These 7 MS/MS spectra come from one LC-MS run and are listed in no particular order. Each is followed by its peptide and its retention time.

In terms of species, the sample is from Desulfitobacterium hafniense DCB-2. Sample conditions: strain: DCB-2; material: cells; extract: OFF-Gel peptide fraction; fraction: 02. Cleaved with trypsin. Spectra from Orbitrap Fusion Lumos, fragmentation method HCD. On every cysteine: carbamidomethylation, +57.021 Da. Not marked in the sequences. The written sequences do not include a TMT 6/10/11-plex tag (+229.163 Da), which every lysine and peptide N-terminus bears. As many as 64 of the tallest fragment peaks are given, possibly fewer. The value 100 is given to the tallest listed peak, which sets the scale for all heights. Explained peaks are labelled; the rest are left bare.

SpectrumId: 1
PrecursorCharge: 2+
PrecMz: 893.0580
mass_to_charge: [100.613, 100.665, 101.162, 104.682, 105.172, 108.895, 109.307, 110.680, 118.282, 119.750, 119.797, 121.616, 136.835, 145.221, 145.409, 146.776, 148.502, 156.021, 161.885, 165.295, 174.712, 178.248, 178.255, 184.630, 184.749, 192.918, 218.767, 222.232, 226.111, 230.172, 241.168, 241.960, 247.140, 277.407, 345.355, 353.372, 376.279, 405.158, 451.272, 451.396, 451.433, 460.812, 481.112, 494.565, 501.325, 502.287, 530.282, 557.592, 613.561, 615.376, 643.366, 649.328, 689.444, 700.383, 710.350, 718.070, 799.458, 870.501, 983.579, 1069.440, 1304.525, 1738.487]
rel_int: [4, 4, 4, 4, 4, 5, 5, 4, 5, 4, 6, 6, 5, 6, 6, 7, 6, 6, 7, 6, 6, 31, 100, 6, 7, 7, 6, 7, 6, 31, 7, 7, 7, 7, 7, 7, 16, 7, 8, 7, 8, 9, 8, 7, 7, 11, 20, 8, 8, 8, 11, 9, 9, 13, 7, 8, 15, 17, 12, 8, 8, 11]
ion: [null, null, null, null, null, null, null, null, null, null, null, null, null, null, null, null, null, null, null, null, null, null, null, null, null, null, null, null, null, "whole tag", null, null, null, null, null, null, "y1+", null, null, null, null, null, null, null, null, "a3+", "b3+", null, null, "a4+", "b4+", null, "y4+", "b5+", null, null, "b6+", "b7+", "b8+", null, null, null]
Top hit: DNAIGVALLALEK (99%)
Recorded at 121.1 min

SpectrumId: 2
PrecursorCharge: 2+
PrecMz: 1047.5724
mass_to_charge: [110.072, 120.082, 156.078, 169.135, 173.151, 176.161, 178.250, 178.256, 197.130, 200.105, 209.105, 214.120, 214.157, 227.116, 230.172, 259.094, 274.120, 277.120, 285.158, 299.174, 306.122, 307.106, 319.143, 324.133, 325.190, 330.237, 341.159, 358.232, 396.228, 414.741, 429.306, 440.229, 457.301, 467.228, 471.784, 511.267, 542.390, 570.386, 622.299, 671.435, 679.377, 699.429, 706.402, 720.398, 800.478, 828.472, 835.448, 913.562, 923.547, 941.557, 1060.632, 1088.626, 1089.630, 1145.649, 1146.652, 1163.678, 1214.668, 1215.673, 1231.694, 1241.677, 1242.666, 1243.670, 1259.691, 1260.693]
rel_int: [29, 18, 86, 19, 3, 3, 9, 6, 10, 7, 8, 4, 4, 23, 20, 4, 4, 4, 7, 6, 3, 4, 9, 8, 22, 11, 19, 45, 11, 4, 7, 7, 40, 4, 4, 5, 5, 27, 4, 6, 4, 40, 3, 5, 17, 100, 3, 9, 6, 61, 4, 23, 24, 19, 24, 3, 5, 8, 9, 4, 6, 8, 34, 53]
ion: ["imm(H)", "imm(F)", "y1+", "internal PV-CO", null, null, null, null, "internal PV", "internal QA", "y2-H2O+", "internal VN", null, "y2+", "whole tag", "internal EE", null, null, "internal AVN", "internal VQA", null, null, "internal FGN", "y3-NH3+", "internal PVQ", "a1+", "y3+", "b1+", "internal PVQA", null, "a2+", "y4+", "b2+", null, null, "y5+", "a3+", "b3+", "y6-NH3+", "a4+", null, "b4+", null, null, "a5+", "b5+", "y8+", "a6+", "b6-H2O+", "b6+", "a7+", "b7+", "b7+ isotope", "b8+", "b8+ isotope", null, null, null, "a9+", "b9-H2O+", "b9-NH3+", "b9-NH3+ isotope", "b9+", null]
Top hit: QVLEEIFGNPVQAVNAH (99%)
Recorded at 115.6 min

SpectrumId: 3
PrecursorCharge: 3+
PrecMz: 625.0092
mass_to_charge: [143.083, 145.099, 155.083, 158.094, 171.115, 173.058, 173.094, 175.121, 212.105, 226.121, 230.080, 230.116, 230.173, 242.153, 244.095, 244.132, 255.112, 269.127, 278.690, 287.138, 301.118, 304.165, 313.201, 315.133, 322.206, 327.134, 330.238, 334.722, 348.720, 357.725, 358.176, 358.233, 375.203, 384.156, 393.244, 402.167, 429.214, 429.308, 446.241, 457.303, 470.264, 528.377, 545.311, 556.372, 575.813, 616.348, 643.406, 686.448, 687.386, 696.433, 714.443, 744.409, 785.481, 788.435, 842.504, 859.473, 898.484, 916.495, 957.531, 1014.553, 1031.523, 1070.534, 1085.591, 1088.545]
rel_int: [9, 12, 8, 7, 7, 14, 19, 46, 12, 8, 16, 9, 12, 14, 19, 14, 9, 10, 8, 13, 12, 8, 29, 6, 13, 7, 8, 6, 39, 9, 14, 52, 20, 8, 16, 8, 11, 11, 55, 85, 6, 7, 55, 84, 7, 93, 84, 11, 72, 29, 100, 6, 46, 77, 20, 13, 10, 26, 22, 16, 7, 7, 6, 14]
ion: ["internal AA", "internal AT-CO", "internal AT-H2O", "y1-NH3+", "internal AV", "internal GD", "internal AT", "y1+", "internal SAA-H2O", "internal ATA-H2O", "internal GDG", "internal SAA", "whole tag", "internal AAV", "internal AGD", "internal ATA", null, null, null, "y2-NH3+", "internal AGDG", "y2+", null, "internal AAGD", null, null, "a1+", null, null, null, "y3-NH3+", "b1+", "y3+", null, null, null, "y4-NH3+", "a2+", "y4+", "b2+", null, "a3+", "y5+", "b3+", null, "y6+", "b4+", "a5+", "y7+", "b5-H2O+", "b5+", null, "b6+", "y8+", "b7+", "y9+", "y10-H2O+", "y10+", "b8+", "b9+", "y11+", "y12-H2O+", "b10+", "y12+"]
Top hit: QVVSAAGDGATAAVAAER (99%)
Recorded at 70.8 min

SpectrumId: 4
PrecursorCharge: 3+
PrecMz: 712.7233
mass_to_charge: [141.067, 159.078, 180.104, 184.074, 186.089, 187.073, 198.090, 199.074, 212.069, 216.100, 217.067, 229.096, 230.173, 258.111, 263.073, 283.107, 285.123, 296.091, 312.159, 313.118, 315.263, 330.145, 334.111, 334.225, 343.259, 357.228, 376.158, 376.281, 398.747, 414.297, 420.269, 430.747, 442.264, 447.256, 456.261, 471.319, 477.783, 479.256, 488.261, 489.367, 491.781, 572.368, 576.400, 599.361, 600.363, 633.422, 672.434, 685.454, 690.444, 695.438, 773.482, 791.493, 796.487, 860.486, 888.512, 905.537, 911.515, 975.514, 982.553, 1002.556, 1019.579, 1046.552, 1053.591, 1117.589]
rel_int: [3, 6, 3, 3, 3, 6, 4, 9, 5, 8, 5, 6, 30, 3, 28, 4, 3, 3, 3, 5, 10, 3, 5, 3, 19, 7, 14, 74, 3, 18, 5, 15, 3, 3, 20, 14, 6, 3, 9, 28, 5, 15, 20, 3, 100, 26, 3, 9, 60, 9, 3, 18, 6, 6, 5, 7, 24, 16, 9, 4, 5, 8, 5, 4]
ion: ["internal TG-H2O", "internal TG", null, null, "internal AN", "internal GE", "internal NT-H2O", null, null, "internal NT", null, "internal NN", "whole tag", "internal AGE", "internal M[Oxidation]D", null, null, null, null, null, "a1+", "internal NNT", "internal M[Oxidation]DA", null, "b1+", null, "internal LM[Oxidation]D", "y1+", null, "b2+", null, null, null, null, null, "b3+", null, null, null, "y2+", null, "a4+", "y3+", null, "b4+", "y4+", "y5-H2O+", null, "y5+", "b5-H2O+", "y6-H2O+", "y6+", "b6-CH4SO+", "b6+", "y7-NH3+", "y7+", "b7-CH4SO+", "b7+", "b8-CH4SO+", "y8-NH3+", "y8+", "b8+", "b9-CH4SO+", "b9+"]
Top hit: IAGELM[Oxidation]DAANNTGGSIK (99%)
Recorded at 85.6 min

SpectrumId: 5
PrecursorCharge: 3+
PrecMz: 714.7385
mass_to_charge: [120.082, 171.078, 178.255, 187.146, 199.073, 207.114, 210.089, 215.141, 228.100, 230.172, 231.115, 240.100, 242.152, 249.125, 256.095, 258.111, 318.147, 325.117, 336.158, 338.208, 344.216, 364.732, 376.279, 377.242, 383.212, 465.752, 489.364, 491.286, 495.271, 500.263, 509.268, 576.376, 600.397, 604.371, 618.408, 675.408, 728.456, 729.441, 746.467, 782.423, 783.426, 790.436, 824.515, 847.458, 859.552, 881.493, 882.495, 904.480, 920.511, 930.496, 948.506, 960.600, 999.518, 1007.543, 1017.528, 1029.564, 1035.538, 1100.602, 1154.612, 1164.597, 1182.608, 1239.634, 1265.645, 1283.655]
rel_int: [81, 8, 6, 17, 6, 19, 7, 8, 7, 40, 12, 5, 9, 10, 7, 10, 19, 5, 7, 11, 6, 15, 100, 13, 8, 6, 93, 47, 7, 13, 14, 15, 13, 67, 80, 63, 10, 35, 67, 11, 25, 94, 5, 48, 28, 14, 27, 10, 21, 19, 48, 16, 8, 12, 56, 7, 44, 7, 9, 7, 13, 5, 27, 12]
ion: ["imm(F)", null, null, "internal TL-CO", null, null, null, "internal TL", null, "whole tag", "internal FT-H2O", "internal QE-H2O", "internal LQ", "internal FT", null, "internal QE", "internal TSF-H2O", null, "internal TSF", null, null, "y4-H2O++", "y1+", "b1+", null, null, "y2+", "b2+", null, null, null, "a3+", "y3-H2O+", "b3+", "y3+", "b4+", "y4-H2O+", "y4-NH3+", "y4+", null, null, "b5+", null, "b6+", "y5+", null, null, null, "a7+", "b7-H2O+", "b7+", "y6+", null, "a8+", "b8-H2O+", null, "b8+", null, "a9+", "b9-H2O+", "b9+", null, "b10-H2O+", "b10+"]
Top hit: FNLADGTSFTLQELK (99%)
Recorded at 114.7 min

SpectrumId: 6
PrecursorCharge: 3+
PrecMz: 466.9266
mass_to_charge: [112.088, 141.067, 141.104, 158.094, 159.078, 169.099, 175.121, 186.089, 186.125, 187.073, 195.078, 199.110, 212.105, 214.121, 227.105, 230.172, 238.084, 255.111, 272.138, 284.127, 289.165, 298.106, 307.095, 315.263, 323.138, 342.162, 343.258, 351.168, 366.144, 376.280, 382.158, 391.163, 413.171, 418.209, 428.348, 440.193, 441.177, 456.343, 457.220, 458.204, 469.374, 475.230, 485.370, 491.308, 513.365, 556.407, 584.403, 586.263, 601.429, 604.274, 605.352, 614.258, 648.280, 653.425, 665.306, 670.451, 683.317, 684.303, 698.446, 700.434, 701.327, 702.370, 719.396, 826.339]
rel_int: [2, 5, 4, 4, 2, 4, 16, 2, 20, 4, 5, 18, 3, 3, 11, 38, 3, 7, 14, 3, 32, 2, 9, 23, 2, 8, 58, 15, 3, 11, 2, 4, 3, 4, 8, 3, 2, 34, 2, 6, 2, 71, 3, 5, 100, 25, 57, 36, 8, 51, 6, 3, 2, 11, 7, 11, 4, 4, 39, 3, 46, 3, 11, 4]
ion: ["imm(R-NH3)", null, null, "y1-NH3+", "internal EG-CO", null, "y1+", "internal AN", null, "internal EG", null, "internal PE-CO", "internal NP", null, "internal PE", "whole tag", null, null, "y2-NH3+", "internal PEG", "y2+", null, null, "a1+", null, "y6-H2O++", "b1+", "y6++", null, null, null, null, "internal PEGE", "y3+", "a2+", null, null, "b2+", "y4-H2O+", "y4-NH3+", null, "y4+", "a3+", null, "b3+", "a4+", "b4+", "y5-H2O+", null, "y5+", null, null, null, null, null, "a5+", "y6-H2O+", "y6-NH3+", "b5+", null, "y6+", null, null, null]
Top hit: LIGANPEGENR (99%)
Recorded at 68.6 min

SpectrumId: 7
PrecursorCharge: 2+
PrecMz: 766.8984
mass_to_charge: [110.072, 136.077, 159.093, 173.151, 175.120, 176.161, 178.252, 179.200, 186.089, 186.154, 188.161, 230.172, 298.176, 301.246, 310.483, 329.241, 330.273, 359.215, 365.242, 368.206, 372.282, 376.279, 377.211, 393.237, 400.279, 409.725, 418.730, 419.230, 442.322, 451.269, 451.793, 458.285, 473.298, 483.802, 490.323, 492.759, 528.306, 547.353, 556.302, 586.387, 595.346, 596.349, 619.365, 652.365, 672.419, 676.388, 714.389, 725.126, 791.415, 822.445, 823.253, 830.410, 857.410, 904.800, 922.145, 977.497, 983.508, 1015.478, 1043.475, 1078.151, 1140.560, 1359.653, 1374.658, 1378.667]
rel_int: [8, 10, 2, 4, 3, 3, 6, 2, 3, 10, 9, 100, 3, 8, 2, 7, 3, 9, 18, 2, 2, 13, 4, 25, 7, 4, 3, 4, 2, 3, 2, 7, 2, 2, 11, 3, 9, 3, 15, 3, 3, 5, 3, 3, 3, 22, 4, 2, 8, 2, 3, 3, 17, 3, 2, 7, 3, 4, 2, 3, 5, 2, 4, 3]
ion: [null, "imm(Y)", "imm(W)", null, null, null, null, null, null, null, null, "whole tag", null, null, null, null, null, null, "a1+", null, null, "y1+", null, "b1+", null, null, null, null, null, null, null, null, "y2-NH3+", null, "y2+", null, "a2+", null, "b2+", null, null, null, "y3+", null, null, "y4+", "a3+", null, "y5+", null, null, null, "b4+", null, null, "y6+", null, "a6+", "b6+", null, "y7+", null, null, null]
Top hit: YYWDGENK (99%)
Recorded at 79.0 min